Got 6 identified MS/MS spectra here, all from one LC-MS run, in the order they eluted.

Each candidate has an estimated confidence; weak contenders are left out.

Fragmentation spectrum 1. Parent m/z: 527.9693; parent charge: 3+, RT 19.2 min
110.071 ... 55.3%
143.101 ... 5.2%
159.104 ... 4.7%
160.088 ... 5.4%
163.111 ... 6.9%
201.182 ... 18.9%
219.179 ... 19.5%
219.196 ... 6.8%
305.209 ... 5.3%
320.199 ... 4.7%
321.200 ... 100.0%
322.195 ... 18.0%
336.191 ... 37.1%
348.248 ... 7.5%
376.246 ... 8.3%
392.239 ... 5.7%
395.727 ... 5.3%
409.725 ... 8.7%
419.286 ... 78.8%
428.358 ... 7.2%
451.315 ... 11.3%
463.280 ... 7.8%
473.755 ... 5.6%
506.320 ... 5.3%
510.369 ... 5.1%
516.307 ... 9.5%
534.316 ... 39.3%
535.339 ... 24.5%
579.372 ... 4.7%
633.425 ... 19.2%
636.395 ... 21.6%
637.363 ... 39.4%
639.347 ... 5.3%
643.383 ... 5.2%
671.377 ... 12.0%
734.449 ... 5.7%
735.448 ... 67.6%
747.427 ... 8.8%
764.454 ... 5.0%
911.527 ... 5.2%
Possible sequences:
* [iTRAQ8plex]-ASAHFQGGAK[iTRAQ8plex], probability 0.99
Modifications: an iTRAQ 8-plex tag on the N-terminus and an iTRAQ 8-plex tag on K10
Matched intensity: 36%
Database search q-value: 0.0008
Fragment ions:
110.071 ... 55.3% H immonium
143.101 ... 5.2% ?
159.104 ... 4.7% ?
160.088 ... 5.4% ?
163.111 ... 6.9% ?
201.182 ... 18.9% ?
219.179 ... 19.5% ?
219.196 ... 6.8% ?
305.209 ... 5.3% tag ion
320.199 ... 4.7% ?
321.200 ... 100.0% ?
322.195 ... 18.0% ?
336.191 ... 37.1% b(4)^2
348.248 ... 7.5% ?
376.246 ... 8.3% b(1)
392.239 ... 5.7% ?
395.727 ... 5.3% ?
409.725 ... 8.7% b(5)^2
419.286 ... 78.8% ?
428.358 ... 7.2% ?
451.315 ... 11.3% y(1)
463.280 ... 7.8% b(2)
473.755 ... 5.6% b(6)^2
506.320 ... 5.3% a(3)
510.369 ... 5.1% ?
516.307 ... 9.5% b(3)-H2O
534.316 ... 39.3% b(3)
535.339 ... 24.5% ?
579.372 ... 4.7% y(3)
633.425 ... 19.2% ?
636.395 ... 21.6% y(4)
637.363 ... 39.4% ?
639.347 ... 5.3% ?
643.383 ... 5.2% a(4)
671.377 ... 12.0% b(4)
734.449 ... 5.7% ?
735.448 ... 67.6% ?
747.427 ... 8.8% y(5)-NH3
764.454 ... 5.0% y(5)
911.527 ... 5.2% y(6)

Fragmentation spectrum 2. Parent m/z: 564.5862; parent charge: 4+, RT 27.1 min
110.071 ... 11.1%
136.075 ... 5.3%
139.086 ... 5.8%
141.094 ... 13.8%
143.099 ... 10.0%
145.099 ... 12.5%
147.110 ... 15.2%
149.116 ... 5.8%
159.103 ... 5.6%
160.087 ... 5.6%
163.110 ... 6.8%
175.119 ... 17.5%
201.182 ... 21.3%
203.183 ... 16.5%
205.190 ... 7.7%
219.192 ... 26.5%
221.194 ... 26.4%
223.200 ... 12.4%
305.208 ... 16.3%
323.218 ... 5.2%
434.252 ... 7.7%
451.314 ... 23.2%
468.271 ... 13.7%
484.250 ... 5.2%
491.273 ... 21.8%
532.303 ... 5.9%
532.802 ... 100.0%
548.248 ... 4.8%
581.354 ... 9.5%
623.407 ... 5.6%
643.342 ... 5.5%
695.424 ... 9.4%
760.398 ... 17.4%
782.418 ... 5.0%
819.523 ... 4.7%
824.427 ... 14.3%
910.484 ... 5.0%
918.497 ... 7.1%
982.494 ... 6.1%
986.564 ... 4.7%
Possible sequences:
* [iTRAQ8plex]-GEPLTSDK[iTRAQ8plex]PVTAK[iTRAQ8plex], probability 0.90
Modifications: an iTRAQ 8-plex tag on the N-terminus, an iTRAQ 8-plex tag on K8 and an iTRAQ 8-plex tag on K13
Matched intensity: 11%
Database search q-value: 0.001
Fragment ions:
110.071 ... 11.1% ?
136.075 ... 5.3% ?
139.086 ... 5.8% ?
141.094 ... 13.8% ?
143.099 ... 10.0% ?
145.099 ... 12.5% ?
147.110 ... 15.2% ?
149.116 ... 5.8% ?
159.103 ... 5.6% ?
160.087 ... 5.6% ?
163.110 ... 6.8% ?
175.119 ... 17.5% ?
201.182 ... 21.3% ?
203.183 ... 16.5% ?
205.190 ... 7.7% ?
219.192 ... 26.5% ?
221.194 ... 26.4% ?
223.200 ... 12.4% ?
305.208 ... 16.3% ?
323.218 ... 5.2% ?
434.252 ... 7.7% ?
451.314 ... 23.2% y(1)
468.271 ... 13.7% ?
484.250 ... 5.2% ?
491.273 ... 21.8% b(2)
532.303 ... 5.9% ?
532.802 ... 100.0% ?
548.248 ... 4.8% ?
581.354 ... 9.5% ?
623.407 ... 5.6% y(3)
643.342 ... 5.5% ?
695.424 ... 9.4% ?
760.398 ... 17.4% ?
782.418 ... 5.0% ?
819.523 ... 4.7% y(5)
824.427 ... 14.3% ?
910.484 ... 5.0% ?
918.497 ... 7.1% ?
982.494 ... 6.1% ?
986.564 ... 4.7% ?

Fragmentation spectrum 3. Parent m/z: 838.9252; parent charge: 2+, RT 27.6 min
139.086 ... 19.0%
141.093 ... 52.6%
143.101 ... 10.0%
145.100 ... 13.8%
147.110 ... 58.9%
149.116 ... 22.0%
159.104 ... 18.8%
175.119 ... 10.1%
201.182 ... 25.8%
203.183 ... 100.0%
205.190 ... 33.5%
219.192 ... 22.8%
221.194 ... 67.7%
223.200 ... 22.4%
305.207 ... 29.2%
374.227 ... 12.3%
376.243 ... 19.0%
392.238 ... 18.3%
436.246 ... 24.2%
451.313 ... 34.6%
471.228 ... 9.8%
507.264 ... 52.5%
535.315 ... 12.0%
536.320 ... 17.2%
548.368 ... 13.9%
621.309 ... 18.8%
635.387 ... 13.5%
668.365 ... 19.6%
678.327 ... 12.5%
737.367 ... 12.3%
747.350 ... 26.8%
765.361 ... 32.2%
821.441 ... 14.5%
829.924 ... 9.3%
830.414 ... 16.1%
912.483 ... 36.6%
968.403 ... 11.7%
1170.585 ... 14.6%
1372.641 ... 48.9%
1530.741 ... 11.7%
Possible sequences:
* [iTRAQ8plex]-SDNGSPFGC[Carbamidomethyl]K[iTRAQ8plex], probability 0.99
Modifications: an iTRAQ 8-plex tag on the N-terminus, carbamidomethylation on C9 and an iTRAQ 8-plex tag on K10
Matched intensity: 30%
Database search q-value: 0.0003
Fragment ions:
139.086 ... 19.0% ?
141.093 ... 52.6% ?
143.101 ... 10.0% ?
145.100 ... 13.8% ?
147.110 ... 58.9% ?
149.116 ... 22.0% ?
159.104 ... 18.8% ?
175.119 ... 10.1% ?
201.182 ... 25.8% ?
203.183 ... 100.0% ?
205.190 ... 33.5% ?
219.192 ... 22.8% ?
221.194 ... 67.7% ?
223.200 ... 22.4% ?
305.207 ... 29.2% ?
374.227 ... 12.3% ?
376.243 ... 19.0% ?
392.238 ... 18.3% b(1)
436.246 ... 24.2% ?
451.313 ... 34.6% y(1)
471.228 ... 9.8% ?
507.264 ... 52.5% b(2)
535.315 ... 12.0% ?
536.320 ... 17.2% ?
548.368 ... 13.9% ?
621.309 ... 18.8% b(3)
635.387 ... 13.5% ?
668.365 ... 19.6% y(3)
678.327 ... 12.5% b(4)
737.367 ... 12.3% a(5)
747.350 ... 26.8% b(5)-H2O
765.361 ... 32.2% b(5)
821.441 ... 14.5% ?
829.924 ... 9.3% prec-H2O^2
830.414 ... 16.1% prec-NH3^2
912.483 ... 36.6% y(5)
968.403 ... 11.7% ?
1170.585 ... 14.6% y(8)
1372.641 ... 48.9% ?
1530.741 ... 11.7% ?

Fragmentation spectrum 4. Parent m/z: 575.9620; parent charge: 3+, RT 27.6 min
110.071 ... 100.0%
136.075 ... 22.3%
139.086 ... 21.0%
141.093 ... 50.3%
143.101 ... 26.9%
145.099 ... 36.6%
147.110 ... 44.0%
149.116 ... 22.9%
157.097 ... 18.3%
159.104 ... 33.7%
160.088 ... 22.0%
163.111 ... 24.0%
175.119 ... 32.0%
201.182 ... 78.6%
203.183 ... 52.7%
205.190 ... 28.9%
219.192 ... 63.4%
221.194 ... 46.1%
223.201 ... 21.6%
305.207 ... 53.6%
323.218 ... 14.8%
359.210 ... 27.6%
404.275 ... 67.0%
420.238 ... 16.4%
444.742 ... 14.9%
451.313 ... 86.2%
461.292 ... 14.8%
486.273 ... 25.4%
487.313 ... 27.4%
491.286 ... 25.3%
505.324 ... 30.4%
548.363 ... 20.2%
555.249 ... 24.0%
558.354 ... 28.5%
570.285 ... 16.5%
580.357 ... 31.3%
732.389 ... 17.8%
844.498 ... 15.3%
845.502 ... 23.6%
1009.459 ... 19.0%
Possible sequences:
* [iTRAQ8plex]-WMTDGNHEK[iTRAQ8plex], probability 0.99
Modifications: an iTRAQ 8-plex tag on the N-terminus and an iTRAQ 8-plex tag on K9
Matched intensity: 28%
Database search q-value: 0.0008
Fragment ions:
110.071 ... 100.0% H immonium
136.075 ... 22.3% ?
139.086 ... 21.0% ?
141.093 ... 50.3% ?
143.101 ... 26.9% ?
145.099 ... 36.6% ?
147.110 ... 44.0% ?
149.116 ... 22.9% ?
157.097 ... 18.3% ?
159.104 ... 33.7% ?
160.088 ... 22.0% ?
163.111 ... 24.0% ?
175.119 ... 32.0% ?
201.182 ... 78.6% ?
203.183 ... 52.7% ?
205.190 ... 28.9% ?
219.192 ... 63.4% ?
221.194 ... 46.1% ?
223.201 ... 21.6% ?
305.207 ... 53.6% tag ion
323.218 ... 14.8% ?
359.210 ... 27.6% y(3)^2
404.275 ... 67.0% ?
420.238 ... 16.4% ?
444.742 ... 14.9% y(5)^2
451.313 ... 86.2% y(1)
461.292 ... 14.8% ?
486.273 ... 25.4% ?
487.313 ... 27.4% ?
491.286 ... 25.3% b(1)
505.324 ... 30.4% ?
548.363 ... 20.2% ?
555.249 ... 24.0% ?
558.354 ... 28.5% ?
570.285 ... 16.5% prec-NH3^3
580.357 ... 31.3% y(2)
732.389 ... 17.8% ?
844.498 ... 15.3% ?
845.502 ... 23.6% ?
1009.459 ... 19.0% b(6)

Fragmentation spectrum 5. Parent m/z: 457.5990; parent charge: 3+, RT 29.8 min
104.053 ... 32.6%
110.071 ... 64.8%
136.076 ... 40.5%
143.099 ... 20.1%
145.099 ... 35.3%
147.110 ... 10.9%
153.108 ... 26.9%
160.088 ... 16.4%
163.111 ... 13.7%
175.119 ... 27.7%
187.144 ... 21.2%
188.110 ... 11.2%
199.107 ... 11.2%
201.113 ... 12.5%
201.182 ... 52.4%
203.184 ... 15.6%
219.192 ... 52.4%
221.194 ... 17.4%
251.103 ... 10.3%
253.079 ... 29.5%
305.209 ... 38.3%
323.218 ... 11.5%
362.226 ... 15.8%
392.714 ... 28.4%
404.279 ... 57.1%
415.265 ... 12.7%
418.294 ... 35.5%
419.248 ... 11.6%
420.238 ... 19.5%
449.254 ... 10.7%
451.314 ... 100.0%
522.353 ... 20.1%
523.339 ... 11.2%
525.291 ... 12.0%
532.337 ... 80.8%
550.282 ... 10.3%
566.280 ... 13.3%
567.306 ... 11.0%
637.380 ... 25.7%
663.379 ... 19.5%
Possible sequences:
* [iTRAQ8plex]-INMADAK[iTRAQ8plex], probability 0.99
Modifications: an iTRAQ 8-plex tag on the N-terminus and an iTRAQ 8-plex tag on K7
Matched intensity: 35%
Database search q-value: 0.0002
Fragment ions:
104.053 ... 32.6% M immonium
110.071 ... 64.8% ?
136.076 ... 40.5% ?
143.099 ... 20.1% ?
145.099 ... 35.3% ?
147.110 ... 10.9% ?
153.108 ... 26.9% ?
160.088 ... 16.4% ?
163.111 ... 13.7% ?
175.119 ... 27.7% ?
187.144 ... 21.2% ?
188.110 ... 11.2% ?
199.107 ... 11.2% ?
201.113 ... 12.5% ?
201.182 ... 52.4% ?
203.184 ... 15.6% ?
219.192 ... 52.4% ?
221.194 ... 17.4% ?
251.103 ... 10.3% ?
253.079 ... 29.5% ?
305.209 ... 38.3% tag ion
323.218 ... 11.5% ?
362.226 ... 15.8% ?
392.714 ... 28.4% ?
404.279 ... 57.1% ?
415.265 ... 12.7% ?
418.294 ... 35.5% b(1)
419.248 ... 11.6% ?
420.238 ... 19.5% y(5)^2
449.254 ... 10.7% ?
451.314 ... 100.0% y(1)
522.353 ... 20.1% y(2)
523.339 ... 11.2% ?
525.291 ... 12.0% ?
532.337 ... 80.8% b(2)
550.282 ... 10.3% ?
566.280 ... 13.3% ?
567.306 ... 11.0% ?
637.380 ... 25.7% y(3)
663.379 ... 19.5% b(3)

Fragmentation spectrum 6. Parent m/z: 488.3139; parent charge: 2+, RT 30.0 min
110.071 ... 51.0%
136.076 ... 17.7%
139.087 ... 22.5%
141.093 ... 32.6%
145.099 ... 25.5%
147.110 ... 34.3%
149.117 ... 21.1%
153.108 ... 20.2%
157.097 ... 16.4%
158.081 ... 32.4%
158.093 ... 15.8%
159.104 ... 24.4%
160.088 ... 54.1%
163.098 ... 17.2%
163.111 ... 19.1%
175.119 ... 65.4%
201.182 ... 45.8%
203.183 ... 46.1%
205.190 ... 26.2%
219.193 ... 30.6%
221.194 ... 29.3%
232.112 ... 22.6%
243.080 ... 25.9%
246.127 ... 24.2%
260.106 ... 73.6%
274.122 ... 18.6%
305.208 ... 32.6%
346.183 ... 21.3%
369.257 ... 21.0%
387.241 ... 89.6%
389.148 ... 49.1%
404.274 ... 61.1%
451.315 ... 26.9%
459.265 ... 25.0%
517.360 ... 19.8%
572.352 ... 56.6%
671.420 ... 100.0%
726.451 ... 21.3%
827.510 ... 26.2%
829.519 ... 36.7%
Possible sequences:
* [iTRAQ8plex]-VILGGGR, probability 0.95
Modifications: an iTRAQ 8-plex tag on the N-terminus
Matched intensity: 19%
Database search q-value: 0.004
Fragment ions:
110.071 ... 51.0% ?
136.076 ... 17.7% ?
139.087 ... 22.5% ?
141.093 ... 32.6% ?
145.099 ... 25.5% ?
147.110 ... 34.3% ?
149.117 ... 21.1% ?
153.108 ... 20.2% ?
157.097 ... 16.4% ?
158.081 ... 32.4% ?
158.093 ... 15.8% y(1)-NH3
159.104 ... 24.4% ?
160.088 ... 54.1% ?
163.098 ... 17.2% ?
163.111 ... 19.1% ?
175.119 ... 65.4% y(1)
201.182 ... 45.8% ?
203.183 ... 46.1% ?
205.190 ... 26.2% ?
219.193 ... 30.6% ?
221.194 ... 29.3% ?
232.112 ... 22.6% ?
243.080 ... 25.9% ?
246.127 ... 24.2% ?
260.106 ... 73.6% ?
274.122 ... 18.6% ?
305.208 ... 32.6% ?
346.183 ... 21.3% y(4)
369.257 ... 21.0% ?
387.241 ... 89.6% ?
389.148 ... 49.1% ?
404.274 ... 61.1% b(1)
451.315 ... 26.9% ?
459.265 ... 25.0% y(5)
517.360 ... 19.8% b(2)
572.352 ... 56.6% y(6)
671.420 ... 100.0% ?
726.451 ... 21.3% ?
827.510 ... 26.2% ?
829.519 ... 36.7% ?

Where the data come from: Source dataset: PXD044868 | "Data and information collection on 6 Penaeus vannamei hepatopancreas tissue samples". Organism: Penaeus vannamei. Recorded for this sample: material: hepatopancreas; treatment: white spot syndrome virus infection; time: 12 h post infection. Protease: trypsin. Recorded on Q Exactive HF.